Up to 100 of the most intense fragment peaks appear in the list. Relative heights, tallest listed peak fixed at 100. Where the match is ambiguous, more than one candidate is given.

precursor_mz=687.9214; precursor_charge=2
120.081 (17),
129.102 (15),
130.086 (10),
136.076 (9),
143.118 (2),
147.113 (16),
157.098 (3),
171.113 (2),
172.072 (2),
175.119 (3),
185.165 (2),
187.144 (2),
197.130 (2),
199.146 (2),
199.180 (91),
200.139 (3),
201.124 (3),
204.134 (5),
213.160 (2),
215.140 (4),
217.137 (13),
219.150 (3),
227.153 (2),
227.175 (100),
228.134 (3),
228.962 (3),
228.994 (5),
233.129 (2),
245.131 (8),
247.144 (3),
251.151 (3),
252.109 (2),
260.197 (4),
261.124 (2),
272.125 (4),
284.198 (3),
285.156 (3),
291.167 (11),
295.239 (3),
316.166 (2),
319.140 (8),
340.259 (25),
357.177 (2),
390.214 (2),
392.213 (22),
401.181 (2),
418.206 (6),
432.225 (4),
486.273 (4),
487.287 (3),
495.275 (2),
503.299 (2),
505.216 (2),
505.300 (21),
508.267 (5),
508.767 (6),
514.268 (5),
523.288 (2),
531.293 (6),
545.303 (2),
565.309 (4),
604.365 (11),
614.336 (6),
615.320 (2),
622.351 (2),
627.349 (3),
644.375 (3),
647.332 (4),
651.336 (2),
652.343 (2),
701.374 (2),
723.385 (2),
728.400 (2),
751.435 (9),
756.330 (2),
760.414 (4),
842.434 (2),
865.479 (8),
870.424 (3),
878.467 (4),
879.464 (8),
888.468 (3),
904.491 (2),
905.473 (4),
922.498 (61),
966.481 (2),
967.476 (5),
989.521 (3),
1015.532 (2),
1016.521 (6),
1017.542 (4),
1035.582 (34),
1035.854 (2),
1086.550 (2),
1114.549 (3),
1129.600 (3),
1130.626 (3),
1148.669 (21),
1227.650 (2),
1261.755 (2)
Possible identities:
1. LLLIGNFVLTSGK: 0.99
PTMs: none; Formula: C65H111N15O17; Precursor mass error: +0.0 ppm; Explained intensity: 71%; Bond coverage: 12 of 12; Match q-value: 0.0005; Neutral mass: 1373.828 Da
Ion assignments: [(147.113, "y1"), (204.134, "y2"), (291.167, "y3"), (392.213, "y4"), (505.300, "y5"), (604.365, "y6"), (751.435, "y7"), (865.479, "y8"), (922.498, "y9"), (1035.582, "y10"), (1148.669, "y11"), (1261.755, "y12"), (227.175, "b2"), (340.259, "b3"), (129.102, "y1-H2O"), (130.086, "y1-NH3"), (487.287, "y5-H2O"), (904.491, "y9-H2O"), (905.473, "y9-NH3"), (199.180, "a2"), (143.118, "int. IG-CO"), (171.113, "int. IG"), (172.072, "int. GN"), (185.165, "int. VL-CO"), (187.144, "int. LT-CO"), (197.130, "int. LT-H2O"), (213.160, "int. VL"), (215.140, "int. LT"), (219.150, "int. FV-CO"), (247.144, "int. FV"), (284.198, "int. LIG"), (285.156, "int. IGN"), (319.140, "int. GNF"), (418.206, "int. GNFV"), (432.225, "int. IGNF"), (120.081, "immonium F")]

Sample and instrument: The sample: organism: Metallosphaera javensis and Candidatus Micrarchaeota ARM-1; material: whole cells; treatment: co-culture with symbiont ARM-1. Proteins were subjected to digestion with trypsin. The instrument in this experiment was Orbitrap Exploris 480; ions were fragmented by HCD.